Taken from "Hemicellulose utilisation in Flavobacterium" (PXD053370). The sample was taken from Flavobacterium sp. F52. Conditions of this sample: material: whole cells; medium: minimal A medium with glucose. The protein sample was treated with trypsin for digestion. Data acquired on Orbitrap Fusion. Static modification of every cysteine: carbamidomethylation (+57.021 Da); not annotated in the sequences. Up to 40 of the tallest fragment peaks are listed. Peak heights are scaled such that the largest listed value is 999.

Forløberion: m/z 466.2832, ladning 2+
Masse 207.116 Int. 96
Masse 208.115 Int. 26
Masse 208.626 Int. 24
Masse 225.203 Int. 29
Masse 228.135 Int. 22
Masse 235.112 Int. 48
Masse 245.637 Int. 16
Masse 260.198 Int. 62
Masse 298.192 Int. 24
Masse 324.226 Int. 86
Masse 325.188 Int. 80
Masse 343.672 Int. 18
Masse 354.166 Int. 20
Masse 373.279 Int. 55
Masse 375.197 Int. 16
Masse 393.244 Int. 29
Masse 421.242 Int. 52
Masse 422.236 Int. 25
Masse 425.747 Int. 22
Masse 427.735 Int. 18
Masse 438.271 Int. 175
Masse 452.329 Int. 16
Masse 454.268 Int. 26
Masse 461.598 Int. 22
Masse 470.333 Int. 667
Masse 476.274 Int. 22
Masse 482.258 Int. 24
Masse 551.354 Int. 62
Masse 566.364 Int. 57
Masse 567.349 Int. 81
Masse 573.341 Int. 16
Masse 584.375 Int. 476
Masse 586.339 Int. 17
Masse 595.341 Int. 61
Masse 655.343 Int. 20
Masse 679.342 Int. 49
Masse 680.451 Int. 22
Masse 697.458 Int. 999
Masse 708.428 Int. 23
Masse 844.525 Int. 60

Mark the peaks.
- 260.198: y2 +LK
- 373.279: y3 +L
- 470.333: y4 +P
- 584.375: y5 +N
- 697.458: y6 +I
- 844.525: y7 +F
- 235.112: b2 +SF
- 567.349: y5-NH3
- 655.343: b6-NH3
- 207.116: a2
- 228.135: internal IN
- 324.226: internal PLL
- 325.188: internal INP
- 438.271: internal INPL

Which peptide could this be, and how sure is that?
SFINPLLK, probability 99%

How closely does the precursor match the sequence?
Theory gives m/z 466.2842; the error is then -2.2 ppm.

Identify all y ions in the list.
y2, y3, y4, y5, y6 and y7.